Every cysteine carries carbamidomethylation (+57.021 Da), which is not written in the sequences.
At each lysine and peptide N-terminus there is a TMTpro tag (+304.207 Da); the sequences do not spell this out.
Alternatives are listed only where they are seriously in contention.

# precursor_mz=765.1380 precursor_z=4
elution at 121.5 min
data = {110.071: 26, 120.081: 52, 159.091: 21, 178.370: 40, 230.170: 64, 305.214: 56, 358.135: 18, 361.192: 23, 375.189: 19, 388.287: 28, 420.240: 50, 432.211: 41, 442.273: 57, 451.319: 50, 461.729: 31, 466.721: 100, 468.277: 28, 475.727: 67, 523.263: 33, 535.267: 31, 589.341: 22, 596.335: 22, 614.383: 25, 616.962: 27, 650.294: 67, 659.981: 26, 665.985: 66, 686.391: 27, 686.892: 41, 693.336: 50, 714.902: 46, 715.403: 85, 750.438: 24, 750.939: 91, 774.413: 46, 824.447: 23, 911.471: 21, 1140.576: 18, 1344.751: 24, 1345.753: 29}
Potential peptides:
- HFCGGSLINDQWVVSAAHCYK (confident, 99%)
Mods: only the fixed ones; Elemental formula: C124[13C]14H207N33[15N]4O37S2; Calculated mass: 3056.5246 Da; Measured neutral mass: 3056.523 Da; Termini: one end was not made by the enzyme
Peak assignments: 466.721 is b6-H2O(2+), 475.727 is b6(2+), 442.273 is b1, 305.214 is whole tag, 120.081 is imm. F, 451.319 is y1, 774.413 is y3, 432.211 is b5(2+), 523.263 is b7-H2O(2+), 110.071 is imm. H, 614.383 is y2, 589.341 is b2, 911.471 is y4, 159.091 is imm. W, 375.189 is b3(2+), 1140.576 is y7, 358.135 is int(NDQ)

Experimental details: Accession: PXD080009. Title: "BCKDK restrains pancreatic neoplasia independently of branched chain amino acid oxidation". Organism(s): Mus musculus. The sample: material: pancreas tissue; extract: phosphopeptide enrichment (Fe-NTA). The digestion used trypsin. Instrument: Orbitrap Fusion Lumos, HCD.